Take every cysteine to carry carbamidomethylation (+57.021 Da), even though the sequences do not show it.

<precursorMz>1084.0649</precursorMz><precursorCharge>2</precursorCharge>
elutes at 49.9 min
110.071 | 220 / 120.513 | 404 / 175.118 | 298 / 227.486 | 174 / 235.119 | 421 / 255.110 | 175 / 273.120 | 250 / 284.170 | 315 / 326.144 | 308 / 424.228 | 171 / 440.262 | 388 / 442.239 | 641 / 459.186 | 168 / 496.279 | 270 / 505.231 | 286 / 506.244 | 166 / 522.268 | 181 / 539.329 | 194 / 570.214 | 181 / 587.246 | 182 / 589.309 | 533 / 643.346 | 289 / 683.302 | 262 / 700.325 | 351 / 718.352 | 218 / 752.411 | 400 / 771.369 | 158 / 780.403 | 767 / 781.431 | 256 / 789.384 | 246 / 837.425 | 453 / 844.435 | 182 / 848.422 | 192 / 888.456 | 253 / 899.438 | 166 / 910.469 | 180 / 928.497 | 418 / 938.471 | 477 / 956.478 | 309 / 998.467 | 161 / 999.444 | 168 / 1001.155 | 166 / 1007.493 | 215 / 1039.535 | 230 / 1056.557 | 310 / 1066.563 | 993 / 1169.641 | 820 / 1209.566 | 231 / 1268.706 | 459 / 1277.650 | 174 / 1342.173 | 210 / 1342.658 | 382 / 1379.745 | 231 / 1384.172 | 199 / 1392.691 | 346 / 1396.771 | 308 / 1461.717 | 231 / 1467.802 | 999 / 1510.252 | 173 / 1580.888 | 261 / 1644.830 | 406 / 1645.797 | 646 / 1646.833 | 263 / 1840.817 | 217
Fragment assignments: y2 +HK = 284.170, y4 +GV = 440.262, y5 +V = 539.329, y7 +NQ = 781.431, y8 +F = 928.497, y9 +Q = 1056.557, y10 +L = 1169.641, y11 +V = 1268.706, y12 +Q = 1396.771, y13 +A = 1467.802, y14 +I = 1580.888, b3 +GNT = 273.120, b5 +AD = 459.186, b6 +Q = 587.246, b7 +I = 700.325, b8 +A = 771.369, y9-NH3 = 1039.535, y12-NH3 = 1379.745, b3-H2O = 255.110, b4-H2O = 326.144, b6-NH3 = 570.214, b7-NH3 = 683.302, imm H = 110.071
Proposed peptide: GNTADQIAQVLQFNQVGVHK
Confidence: 99%
Alternative assignments: none in contention
Modifications: none; Precursor error: -1.3 ppm; Explained intensity: 37%; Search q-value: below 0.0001; Protein match: Uncharacterized protein (LOC281376, F1MG91); Protein positions: 49-68; Protein's organism: Bos taurus; Residues whose order the peaks leave open: G1-T3, A4-D5, N14-Q15, G17-V18, H19-K20

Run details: The sample is from Bos taurus. Experimental condition: strain: Holstein; material: rumen epithelium. enzyme=trypsin. Acquired on Q Exactive HF with HCD.